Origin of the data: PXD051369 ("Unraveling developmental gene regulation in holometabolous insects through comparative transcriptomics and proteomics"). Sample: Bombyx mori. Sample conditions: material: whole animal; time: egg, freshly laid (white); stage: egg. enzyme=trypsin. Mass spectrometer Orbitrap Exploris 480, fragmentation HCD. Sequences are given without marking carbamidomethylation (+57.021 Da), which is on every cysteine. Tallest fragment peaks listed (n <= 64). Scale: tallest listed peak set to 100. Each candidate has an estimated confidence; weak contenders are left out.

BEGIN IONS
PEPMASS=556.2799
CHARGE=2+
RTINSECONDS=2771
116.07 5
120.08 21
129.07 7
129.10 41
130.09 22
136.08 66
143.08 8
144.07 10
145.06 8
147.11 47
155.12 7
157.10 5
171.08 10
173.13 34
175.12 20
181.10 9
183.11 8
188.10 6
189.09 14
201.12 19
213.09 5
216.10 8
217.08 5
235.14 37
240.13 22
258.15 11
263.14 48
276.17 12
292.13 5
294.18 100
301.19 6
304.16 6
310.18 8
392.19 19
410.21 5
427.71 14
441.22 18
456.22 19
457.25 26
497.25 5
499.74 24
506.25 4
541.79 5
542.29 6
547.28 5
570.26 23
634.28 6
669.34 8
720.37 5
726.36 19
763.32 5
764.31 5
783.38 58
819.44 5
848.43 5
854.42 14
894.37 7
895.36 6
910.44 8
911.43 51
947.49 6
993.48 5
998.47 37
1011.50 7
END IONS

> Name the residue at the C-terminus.
It is arginine (R).

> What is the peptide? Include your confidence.
1) LSGAGGVEHER - 99%

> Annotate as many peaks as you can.
y1	175.12
y2	304.16
y3	441.22
y4	570.26
y5	669.34
y6	726.36
y7	783.38
y7^2	392.19
y8	854.42
y8^2	427.71
y9	911.43
y9^2	456.22
y10	998.47
y10^2	499.74
b2	201.12
b3	258.15
b7	542.29
b2-18	183.11
b3-18	240.13
a2	173.13
parent-18^2	547.28
internal-GA	129.07
internal-GV-28	129.10
internal-SG	145.06
internal-GV	157.10
internal-SGA	216.10

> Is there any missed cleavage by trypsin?
No site was missed.

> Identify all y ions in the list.
y1, y2, y3, y4, y5, y6, y7, y8, y9 and y10.

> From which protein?
Mitochondrial-processing peptidase subunit beta (A0A8R2GE06), residues 220 to 230.